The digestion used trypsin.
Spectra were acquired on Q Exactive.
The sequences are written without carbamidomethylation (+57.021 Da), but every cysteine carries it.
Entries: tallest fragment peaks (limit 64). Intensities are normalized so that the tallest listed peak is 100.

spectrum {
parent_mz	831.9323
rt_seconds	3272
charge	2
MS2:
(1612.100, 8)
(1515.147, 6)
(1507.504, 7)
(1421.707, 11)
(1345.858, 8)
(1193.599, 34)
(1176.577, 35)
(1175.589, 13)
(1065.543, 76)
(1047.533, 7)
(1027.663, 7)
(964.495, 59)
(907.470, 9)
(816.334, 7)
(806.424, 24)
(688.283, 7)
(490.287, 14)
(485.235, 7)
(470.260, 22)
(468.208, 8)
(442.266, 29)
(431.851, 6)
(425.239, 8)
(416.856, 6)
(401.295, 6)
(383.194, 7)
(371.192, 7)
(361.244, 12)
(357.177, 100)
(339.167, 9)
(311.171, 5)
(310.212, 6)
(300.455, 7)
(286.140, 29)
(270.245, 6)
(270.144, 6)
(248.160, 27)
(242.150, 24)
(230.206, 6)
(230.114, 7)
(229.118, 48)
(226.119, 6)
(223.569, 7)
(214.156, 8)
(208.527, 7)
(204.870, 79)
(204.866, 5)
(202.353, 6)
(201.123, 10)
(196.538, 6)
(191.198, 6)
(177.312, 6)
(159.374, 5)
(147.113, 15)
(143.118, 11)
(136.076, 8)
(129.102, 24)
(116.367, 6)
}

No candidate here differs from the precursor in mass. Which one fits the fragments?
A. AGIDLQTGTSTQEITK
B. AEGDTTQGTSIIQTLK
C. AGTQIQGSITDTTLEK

A. Matched ions (b and y): 13 for A, 2 for B and 3 for C.

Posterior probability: 99%
Explained peaks:
y1-H2O+: 129.102
y1+: 147.113
int. ID-CO: 201.123
a3+: 214.156
int. ID: 229.118
int. QT: 230.114
b3+: 242.150
y2+: 248.160
int. GID: 286.140
b4-H2O+: 339.167
b4+: 357.177
y3+: 361.244
int. QEI: 371.192
a5+: 442.266
b5+: 470.260
y4+: 490.287
y7+: 806.424
y8+: 907.470
y9+: 964.495
y10-H2O+: 1047.533
y10+: 1065.543
y11-H2O+: 1175.589
y11-NH3+: 1176.577
y11+: 1193.599
y13+: 1421.707